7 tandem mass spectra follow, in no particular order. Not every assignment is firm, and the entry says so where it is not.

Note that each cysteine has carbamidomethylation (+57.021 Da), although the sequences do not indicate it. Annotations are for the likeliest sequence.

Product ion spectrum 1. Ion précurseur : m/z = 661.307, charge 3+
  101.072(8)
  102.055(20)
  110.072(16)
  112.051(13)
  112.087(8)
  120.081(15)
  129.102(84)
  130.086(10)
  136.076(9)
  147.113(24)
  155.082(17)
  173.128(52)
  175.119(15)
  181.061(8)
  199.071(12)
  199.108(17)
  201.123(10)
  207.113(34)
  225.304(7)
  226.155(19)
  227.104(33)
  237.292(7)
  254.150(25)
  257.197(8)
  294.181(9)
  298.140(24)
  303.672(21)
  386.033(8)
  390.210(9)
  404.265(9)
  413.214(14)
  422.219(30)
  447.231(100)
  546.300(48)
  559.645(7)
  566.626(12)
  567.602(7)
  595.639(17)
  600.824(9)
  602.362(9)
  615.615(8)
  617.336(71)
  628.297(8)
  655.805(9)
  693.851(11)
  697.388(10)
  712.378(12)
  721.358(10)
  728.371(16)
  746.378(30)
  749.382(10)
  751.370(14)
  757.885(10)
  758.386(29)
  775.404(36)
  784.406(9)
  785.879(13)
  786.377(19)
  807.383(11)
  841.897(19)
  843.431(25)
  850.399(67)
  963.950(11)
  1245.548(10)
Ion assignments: none
Peptide matches: unknown

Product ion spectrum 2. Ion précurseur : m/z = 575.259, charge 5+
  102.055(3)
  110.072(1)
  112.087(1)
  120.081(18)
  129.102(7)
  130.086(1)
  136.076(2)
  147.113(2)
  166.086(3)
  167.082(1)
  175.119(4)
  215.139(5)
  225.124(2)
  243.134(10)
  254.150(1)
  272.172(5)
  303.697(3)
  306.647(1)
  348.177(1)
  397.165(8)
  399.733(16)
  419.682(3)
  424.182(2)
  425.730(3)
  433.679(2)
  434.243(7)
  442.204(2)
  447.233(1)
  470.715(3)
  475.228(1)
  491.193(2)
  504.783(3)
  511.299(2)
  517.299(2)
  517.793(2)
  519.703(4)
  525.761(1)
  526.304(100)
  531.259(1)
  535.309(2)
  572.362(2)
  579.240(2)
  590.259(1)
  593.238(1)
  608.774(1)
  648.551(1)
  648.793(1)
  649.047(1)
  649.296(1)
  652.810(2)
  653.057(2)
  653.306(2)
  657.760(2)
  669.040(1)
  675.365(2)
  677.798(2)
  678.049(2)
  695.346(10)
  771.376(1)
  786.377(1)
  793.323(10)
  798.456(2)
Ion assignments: none
Peptide matches: unassigned

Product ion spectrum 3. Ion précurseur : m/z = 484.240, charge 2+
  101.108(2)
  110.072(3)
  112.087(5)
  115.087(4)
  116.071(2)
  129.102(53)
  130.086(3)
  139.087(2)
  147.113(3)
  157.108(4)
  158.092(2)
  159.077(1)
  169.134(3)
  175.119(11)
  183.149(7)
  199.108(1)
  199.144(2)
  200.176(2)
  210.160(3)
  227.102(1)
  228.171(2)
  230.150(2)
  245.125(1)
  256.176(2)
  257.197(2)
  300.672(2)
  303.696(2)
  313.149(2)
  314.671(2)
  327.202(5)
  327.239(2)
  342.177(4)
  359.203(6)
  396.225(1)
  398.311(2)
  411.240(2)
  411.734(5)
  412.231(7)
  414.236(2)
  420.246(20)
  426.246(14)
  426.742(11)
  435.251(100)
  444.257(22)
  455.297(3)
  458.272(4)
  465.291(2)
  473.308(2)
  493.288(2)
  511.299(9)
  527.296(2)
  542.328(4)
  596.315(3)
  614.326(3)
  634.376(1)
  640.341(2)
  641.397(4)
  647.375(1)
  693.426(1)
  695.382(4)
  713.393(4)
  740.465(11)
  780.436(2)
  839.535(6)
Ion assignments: 435.251 (prec-H3PO4^2), 175.119 (y1), 511.299 (b5-H3PO4), 412.231 (b4-H3PO4), 359.203 (y3), 112.087 (immonium R-NH3), 342.177 (y3-NH3), 157.108 (y1-H2O), 695.382 (b7-H3PO4), 458.272 (y4), 713.393 (y7-H3PO4), 614.326 (y6-H3PO4), 158.092 (y1-NH3), 256.176 (b2), 527.296 (y5-H3PO4), 245.125 (y2-NH3)
Peptide matches:
- RVSS(+79.97)VPSR (good)
- RVS(+79.97)SVPSR (speculative)

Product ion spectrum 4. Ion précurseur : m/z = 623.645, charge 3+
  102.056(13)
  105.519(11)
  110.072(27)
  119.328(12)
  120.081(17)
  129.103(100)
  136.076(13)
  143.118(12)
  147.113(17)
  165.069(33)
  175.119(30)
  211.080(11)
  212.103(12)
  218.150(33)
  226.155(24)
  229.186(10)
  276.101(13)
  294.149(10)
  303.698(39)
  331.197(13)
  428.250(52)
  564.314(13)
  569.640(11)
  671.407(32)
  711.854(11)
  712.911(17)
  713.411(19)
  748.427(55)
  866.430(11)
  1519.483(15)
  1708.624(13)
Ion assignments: none
Peptide matches: none found

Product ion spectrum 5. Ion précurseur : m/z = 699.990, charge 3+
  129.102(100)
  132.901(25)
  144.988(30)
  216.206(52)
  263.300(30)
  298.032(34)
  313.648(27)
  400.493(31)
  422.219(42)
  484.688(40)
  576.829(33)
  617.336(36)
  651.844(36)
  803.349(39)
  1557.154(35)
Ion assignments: none
Peptide matches: no peptide assigned

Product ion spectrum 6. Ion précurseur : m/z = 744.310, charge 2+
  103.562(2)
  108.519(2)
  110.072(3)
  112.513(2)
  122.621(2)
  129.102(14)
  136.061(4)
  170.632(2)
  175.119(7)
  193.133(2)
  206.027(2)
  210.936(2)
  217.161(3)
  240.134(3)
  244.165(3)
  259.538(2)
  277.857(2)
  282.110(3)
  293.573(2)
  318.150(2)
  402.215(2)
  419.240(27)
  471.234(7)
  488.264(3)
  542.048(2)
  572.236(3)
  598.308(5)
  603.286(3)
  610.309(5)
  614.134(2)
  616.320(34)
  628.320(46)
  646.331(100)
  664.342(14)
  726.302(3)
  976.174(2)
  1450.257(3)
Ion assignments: none
Peptide matches: unknown

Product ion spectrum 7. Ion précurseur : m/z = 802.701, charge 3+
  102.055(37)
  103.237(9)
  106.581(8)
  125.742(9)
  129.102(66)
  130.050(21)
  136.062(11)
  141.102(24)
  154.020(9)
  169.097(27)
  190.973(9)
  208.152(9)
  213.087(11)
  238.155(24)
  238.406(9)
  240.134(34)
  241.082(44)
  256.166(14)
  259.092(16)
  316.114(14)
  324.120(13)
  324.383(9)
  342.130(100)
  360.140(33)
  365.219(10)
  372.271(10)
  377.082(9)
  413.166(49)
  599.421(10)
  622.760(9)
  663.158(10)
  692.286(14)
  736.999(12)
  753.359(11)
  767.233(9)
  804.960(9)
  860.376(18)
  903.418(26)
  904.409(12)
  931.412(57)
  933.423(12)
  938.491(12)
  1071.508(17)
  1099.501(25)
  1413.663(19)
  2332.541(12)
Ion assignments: none
Peptide matches: no confident match

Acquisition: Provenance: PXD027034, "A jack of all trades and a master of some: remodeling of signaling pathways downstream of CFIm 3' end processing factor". The specimen is from Homo sapiens. Spectra from Q Exactive HF.